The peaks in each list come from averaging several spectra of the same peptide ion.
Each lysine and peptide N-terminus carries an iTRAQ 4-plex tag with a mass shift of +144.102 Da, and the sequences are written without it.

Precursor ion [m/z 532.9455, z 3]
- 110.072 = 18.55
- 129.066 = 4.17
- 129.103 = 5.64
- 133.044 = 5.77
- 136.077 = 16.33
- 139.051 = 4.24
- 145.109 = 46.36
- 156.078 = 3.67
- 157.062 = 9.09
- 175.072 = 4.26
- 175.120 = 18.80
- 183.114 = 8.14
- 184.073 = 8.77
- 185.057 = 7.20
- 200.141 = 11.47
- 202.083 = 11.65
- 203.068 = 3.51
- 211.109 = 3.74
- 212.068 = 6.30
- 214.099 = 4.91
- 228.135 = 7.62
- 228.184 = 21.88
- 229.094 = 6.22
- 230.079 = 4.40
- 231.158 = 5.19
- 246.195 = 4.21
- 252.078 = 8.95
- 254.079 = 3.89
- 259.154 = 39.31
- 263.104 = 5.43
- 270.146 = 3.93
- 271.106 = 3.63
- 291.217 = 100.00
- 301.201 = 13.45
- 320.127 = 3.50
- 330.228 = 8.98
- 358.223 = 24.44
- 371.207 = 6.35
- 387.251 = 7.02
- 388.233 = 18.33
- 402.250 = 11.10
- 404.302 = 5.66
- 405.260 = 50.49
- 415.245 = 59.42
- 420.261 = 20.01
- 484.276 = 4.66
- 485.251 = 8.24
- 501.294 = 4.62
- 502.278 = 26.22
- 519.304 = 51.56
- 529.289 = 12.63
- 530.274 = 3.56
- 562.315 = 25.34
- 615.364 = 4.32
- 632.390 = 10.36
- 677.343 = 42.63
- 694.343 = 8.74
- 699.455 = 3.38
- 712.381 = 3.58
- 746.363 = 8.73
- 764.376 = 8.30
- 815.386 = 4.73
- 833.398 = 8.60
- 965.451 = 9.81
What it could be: {"NVGFDSSNLNNK": 0.99}
Modified residues: only the fixed ones
Molecular formula: C62[13C]6H109N19[15N]2O23
Calculated mass: 1595.8147 Da
Stretches of unproven order: S7-N8
Fragment annotation: cleaved tag at 145.109; SS-18 internal at 157.062; SS internal at 175.072; SN-18 internal at 184.073; DS-18 internal at 185.057; NL-28 internal at 200.141; SN internal at 202.083; DS internal at 203.068; NL internal at 228.135; NN internal at 229.094; a1 at 231.158; b1 at 259.154; FD internal at 263.104; y1 at 291.217; GFD internal at 320.127; a2 at 330.228; b2 at 358.223; a3 at 387.251; y2-17 at 388.233; y2 at 405.260; b3 at 415.245; y3-18 at 501.294; y3-17 at 502.278; y3 at 519.304; b4 at 562.315; y4-17 at 615.364; y4 at 632.390; b5 at 677.343; b6-18 at 746.363; b6 at 764.376; b7-18 at 833.398; b8 at 965.451

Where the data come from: Source species: Plasmodium falciparum. Spectra were acquired by HCD fragmentation.